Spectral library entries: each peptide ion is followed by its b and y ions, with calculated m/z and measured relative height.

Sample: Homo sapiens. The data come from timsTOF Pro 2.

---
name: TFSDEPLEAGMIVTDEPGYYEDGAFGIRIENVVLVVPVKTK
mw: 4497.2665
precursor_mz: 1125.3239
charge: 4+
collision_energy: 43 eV
x: [451.182, 572.377, 580.225, 671.445, 770.513, 790.362, 883.598, 919.404, 990.441, 1142.157, 1178.503, 1291.588, 1382.258, 1446.779]
intensity: [572, 739, 770, 656, 587, 671, 435, 153, 694, 999, 473, 397, 602, 313]
ann: ["b4", "y5", "b5", "y6", "y7", "b7", "y8", "b8", "b9", "y21++", "b11", "b12", "y25++", "y26++"]

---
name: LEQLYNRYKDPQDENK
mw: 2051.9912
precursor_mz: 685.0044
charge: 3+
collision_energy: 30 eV
x: [261.156, 365.672, 371.193, 390.198, 459.246, 484.277, 604.825, 647.340, 662.338, 703.837, 730.337, 785.368, 832.407, 841.910, 845.364, 896.929, 905.940, 953.950, 970.461, 973.458, 1080.547, 1136.522, 1323.669]
intensity: [708, 630, 504, 684, 475, 199, 597, 340, 616, 383, 655, 378, 548, 456, 301, 999, 854, 572, 364, 529, 281, 286, 475]
ann: ["y2", "y6++", "b3", "y3", "b7++", "b4", "b9++", "b5", "b10++", "y11++", "y6", "y12++", "b13++", "y13++", "y7", "b14++", "y14++", "b15++", "y15++", "y8", "b8", "y9", "b10"]

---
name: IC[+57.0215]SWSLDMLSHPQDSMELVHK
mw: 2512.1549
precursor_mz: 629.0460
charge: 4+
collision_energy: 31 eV
x: [274.122, 284.172, 361.154, 378.707, 383.240, 496.324, 547.233, 592.292, 625.367, 634.265, 704.338, 714.326, 747.349, 756.407, 760.880, 826.400, 835.869, 843.439, 862.376, 883.914, 940.456, 958.466, 983.972, 1183.578]
intensity: [627, 409, 335, 535, 520, 472, 162, 339, 649, 450, 516, 199, 188, 85, 660, 999, 335, 335, 335, 937, 509, 166, 464, 273]
ann: ["b2", "y2", "b3", "y6++", "y3", "y4", "b4", "y10++", "y5", "b5", "y12++", "b12++", "b6", "y6", "y13++", "y14++", "b14++", "y7", "b7", "y15++", "y16++", "y8", "y17++", "y10"]

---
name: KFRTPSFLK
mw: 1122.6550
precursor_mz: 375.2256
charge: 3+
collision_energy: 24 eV
x: [260.197, 407.265, 432.272, 489.282, 494.297, 498.287, 533.319, 591.350, 692.398, 717.404, 864.473]
intensity: [634, 303, 354, 389, 299, 999, 155, 229, 202, 509, 194]
ann: ["y2", "y3", "b3", "b8++", "y4", "y8++", "b4", "y5", "y6", "b6", "b7"]

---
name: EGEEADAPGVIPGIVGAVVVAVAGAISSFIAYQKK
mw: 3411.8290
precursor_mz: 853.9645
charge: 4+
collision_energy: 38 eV
x: [631.221, 702.258, 750.451, 856.332, 926.041, 955.400, 1039.604, 1068.484, 1071.583]
intensity: [312, 815, 509, 573, 999, 414, 611, 426, 70]
ann: ["b6", "b7", "y6", "b9", "y18++", "b10", "y21++", "b11", "y9"]

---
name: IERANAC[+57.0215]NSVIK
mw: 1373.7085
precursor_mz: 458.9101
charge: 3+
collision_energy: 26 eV
x: [260.197, 359.265, 396.208, 399.235, 446.297, 470.272, 558.267, 560.340, 566.798, 584.315, 614.809, 631.320, 655.352, 720.371, 791.408, 815.383, 905.451, 929.426, 976.488, 1016.458, 1115.526]
intensity: [272, 174, 230, 109, 216, 186, 52, 256, 309, 289, 155, 999, 236, 180, 212, 190, 147, 115, 81, 121, 101]
ann: ["y2", "y3", "y7++", "b3", "y4", "b4", "b10++", "y5", "y10++", "b5", "b11++", "y11++", "b6", "y6", "y7", "b7", "y8", "b8", "y9", "b9", "b10"]